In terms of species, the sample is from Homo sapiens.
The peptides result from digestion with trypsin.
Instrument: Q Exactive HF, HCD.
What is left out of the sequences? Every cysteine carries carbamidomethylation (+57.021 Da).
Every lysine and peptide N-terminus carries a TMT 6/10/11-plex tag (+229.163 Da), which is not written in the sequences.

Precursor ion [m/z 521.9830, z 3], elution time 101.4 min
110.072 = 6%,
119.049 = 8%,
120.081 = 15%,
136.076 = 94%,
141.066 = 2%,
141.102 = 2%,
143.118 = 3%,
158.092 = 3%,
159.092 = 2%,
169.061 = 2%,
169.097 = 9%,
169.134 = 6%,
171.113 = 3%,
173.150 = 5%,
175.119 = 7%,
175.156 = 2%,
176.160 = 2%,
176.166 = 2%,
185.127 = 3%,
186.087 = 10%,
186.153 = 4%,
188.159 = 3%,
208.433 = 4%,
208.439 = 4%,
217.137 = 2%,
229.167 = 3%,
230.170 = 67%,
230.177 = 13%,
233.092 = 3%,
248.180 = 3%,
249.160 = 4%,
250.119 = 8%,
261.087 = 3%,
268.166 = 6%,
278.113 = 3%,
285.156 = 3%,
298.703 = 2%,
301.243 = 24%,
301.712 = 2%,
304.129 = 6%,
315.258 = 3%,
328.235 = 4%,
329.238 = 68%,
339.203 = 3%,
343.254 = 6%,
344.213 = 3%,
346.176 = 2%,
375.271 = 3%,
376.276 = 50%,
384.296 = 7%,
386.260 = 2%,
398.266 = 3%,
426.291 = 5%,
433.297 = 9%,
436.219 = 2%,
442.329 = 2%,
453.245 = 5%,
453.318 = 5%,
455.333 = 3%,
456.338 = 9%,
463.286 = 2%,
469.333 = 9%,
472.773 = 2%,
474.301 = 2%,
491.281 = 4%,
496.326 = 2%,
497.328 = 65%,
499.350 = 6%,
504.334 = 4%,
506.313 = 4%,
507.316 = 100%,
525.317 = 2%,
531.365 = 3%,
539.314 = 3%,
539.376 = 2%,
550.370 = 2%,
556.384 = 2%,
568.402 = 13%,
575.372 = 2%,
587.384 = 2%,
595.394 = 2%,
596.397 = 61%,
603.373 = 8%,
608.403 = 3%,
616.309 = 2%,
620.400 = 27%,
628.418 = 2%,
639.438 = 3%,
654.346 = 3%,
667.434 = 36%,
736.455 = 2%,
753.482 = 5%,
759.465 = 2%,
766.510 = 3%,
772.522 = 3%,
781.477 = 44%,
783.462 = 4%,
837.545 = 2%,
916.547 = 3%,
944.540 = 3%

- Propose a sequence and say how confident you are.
  VPAVANYIMK - very high

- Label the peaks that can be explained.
  immonium Y = 136.076 | internal PA-CO = 141.102 | internal AV-CO = 143.118 | internal AN-CO = 158.092 | internal PA = 169.097 | internal AV = 171.113 | internal AN = 186.087 | cleaved tag = 230.170 | internal NY-CO = 250.119 | internal PAV = 268.166 | internal NY = 278.113 | internal VAN = 285.156 | a1 = 301.243 | b1 = 329.238 | internal PAVA = 339.203 | y1 = 376.276 | b2 = 426.291 | internal PAVAN = 453.245 | a3 = 469.333 | b3 = 497.328 | y2 = 507.316 | a4 = 568.402 | b4 = 596.397 | y3-NH3 = 603.373 | internal PAVANY = 616.309 | y3 = 620.400 | a5 = 639.438 | b5 = 667.434 | a6 = 753.482 | b6 = 781.477 | y4 = 783.462 | a7 = 916.547 | b7 = 944.540

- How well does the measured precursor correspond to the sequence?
  The computed m/z is 521.9826; the error is therefore +0.7 ppm.

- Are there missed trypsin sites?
  None.

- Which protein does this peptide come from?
  Activity-dependent neuroprotector homeobox protein (ADNP, Q9H2P0), residues 474 to 483.